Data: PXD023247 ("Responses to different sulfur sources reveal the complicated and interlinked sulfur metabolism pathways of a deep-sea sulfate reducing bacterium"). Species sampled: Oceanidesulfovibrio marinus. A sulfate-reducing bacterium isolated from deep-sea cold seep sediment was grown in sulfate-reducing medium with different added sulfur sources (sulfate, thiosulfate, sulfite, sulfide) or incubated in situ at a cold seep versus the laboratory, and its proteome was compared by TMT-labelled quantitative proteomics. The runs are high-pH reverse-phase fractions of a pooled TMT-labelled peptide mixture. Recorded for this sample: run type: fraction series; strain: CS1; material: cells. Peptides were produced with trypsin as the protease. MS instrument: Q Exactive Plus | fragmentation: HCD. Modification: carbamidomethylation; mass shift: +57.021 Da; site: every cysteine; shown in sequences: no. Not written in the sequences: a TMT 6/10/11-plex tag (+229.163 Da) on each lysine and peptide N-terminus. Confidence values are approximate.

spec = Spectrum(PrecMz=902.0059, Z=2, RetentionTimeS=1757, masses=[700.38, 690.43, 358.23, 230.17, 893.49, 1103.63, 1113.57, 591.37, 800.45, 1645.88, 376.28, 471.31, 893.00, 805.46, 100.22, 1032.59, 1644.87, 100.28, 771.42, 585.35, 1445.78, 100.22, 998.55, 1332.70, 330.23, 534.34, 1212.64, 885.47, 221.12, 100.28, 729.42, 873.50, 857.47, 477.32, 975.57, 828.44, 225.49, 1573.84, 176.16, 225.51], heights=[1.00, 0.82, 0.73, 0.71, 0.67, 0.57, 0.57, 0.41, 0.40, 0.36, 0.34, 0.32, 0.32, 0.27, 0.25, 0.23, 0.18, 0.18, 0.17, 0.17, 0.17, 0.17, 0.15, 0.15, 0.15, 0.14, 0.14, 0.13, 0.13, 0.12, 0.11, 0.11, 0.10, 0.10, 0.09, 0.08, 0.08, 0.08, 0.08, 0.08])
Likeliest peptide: QINDAGGIDVGGTK
Reliability: 99%
Mods: only the fixed ones
Chemical formula: C71[13C]8H133N19[15N]2O26
Calculated mass: 1801.9940 Da
Mass error: +1.8 ppm
Cleavages seen: 13 of 13
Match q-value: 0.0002
Taxon: Oceanidesulfovibrio marinus
Measured neutral mass: 1801.997 Da
Stretches of unproven order: none
Matched peaks: 376.28 [y1] | 477.32 [y2] | 534.34 [y3] | 591.37 [y4] | 690.43 [y5] | 805.46 [y6] | 975.57 [y8] | 1032.59 [y9] | 1103.63 [y10] | 1332.70 [y12] | 1445.78 [y13] | 358.23 [b1] | 471.31 [b2] | 585.35 [b3] | 700.38 [b4] | 771.42 [b5] | 828.44 [b6] | 885.47 [b7] | 998.55 [b8] | 1113.57 [b9] | 1212.64 [b10] | 330.23 [a1] | 857.47 [a7] | 893.00 [prec-H2O²⁺] | 893.49 [prec-NH3²⁺] | 230.17 [whole tag]